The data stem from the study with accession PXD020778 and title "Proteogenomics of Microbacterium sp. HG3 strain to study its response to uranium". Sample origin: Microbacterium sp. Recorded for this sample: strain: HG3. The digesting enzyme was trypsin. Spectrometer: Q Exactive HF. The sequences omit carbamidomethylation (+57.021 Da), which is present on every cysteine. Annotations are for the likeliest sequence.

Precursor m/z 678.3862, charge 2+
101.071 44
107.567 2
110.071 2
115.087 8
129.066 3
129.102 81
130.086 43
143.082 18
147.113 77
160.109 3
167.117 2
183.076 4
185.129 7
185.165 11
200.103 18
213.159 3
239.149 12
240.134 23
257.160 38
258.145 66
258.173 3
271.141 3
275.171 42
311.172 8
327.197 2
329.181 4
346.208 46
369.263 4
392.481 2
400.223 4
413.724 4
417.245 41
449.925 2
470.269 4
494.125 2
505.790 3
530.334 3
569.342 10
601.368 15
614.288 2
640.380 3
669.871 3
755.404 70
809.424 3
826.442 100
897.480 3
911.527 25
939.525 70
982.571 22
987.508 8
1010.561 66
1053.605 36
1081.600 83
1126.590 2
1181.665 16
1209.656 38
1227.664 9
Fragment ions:
147.113,y1
275.171,y2
346.208,y3
417.245,y4
530.334,y5
601.368,y6
987.508,y10
213.159,b2
369.263,b3
569.342,b5
640.380,b6
755.404,b7
826.442,b8
413.724,b8++
939.525,b9
470.269,b9++
1010.561,b10
505.790,b10++
1081.600,b11
1209.656,b12
129.102,y1-H2O
130.086,y1-NH3
257.160,y2-H2O
258.145,y2-NH3
329.181,y3-NH3
400.223,y4-NH3
1126.590,y11-NH3
185.165,a2
911.527,a9
982.571,a10
1053.605,a11
1181.665,a12
669.871,prec-NH3++
115.087,internal AA-CO
143.082,internal AA
185.129,internal AI
200.103,internal AQ
271.141,internal AAQ
101.071,immonium Q
Leading candidate: LVRAEADAIAAQK
Assignment confidence: almost certain, 99%
Mods: none; Formula: C58H102N18O19; Monoisotopic mass: 1354.7569 Da; Error: +0.7 ppm; Share of listed intensity explained: 93%; Backbone bonds with an ion: 10 of 12; Stretches of unproven order: L1-V2, A4-E5